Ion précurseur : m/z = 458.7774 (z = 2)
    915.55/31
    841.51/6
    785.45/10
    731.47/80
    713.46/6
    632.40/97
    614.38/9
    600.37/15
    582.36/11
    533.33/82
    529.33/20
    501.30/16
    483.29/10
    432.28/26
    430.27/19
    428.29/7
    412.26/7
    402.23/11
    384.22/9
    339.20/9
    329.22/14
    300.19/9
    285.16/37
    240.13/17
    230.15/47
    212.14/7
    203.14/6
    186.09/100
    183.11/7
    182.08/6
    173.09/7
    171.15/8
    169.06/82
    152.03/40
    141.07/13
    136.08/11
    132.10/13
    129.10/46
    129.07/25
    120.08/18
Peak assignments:
  132.10 y1
  203.14 y2
  432.28 y4
  533.33 y5
  632.40 y6
  731.47 y7
  430.27 y8 2+
  186.09 b2
  285.16 b3
  384.22 b4
  785.45 b8
  614.38 y6-H2O
  713.46 y7-H2O
  841.51 y8-H2O
  169.06 b2-NH3
  173.09 int TA
  212.14 int TK-H2O
  230.15 int TK
  300.19 int VVT
  329.22 int VTK
  402.23 int TKTA
  428.29 int VVTK
Putative peptide: GQVVTKTAL (confidence 0.99)
Modified residues: none
Formula: C40H73N11O13
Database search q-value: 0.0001
Protein: E3 ubiquitin-protein ligase UBR4 (UBR4, Q5T4S7)
Position in protein: 4815-4823
Neutral mass: 915.540 Da
Residues the ladder does not order: K6-T7

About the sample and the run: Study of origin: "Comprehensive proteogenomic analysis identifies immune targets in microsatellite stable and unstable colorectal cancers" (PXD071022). Sample organism: Homo sapiens. The sample: material: primary tumor tissue (colon); clinical group: colorectal adenocarcinoma; extract: HLA class I peptides (W6/32 immunoprecipitation). There was no protease digestion in this experiment. Acquired on Orbitrap Ascend.